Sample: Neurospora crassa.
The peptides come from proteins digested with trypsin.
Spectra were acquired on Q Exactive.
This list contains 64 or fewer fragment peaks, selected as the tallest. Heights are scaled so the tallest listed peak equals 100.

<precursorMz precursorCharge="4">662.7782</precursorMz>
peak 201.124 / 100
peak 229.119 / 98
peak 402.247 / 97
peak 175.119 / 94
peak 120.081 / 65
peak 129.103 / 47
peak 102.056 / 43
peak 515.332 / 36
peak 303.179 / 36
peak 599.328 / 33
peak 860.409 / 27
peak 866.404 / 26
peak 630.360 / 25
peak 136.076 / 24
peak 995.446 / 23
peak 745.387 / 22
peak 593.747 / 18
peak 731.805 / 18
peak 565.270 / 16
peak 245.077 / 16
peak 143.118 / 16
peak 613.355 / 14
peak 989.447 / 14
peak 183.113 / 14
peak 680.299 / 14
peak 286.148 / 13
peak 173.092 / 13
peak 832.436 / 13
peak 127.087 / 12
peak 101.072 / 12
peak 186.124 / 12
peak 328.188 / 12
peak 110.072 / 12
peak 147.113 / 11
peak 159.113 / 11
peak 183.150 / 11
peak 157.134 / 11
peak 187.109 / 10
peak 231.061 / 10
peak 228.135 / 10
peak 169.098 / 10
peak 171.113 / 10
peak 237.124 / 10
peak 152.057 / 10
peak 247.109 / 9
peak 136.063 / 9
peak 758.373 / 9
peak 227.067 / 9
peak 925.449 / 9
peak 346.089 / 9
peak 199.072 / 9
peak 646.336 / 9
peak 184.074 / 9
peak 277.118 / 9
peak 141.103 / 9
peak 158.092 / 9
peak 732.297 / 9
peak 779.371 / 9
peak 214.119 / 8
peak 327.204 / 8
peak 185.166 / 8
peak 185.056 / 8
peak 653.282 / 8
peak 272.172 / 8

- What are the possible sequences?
  GKKDEAEDES[Phospho]DFEVEDDDIVQR, probability 0.99

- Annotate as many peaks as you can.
  402.247 -> y(3) | 175.119 -> y(1) | 120.081 -> imm(F) | 102.056 -> imm(E) | 515.332 -> y(4) | 303.179 -> y(2) | 860.409 -> y(7) | 630.360 -> y(5) | 745.387 -> y(6) | 593.747 -> b(11)-H3PO4 2+ | 731.805 -> b(13)-H3PO4 2+ | 989.447 -> y(8) | 286.148 -> y(2)-NH3 | 101.072 -> imm(Q) | 186.124 -> b(2) | 328.188 -> int(DIV) | 169.098 -> b(2)-NH3 | 758.373 -> b(7) | 346.089 -> int(DDD) | 158.092 -> y(1)-NH3

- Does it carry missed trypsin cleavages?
  Missed cleavage count: 2; located after K2 and K3.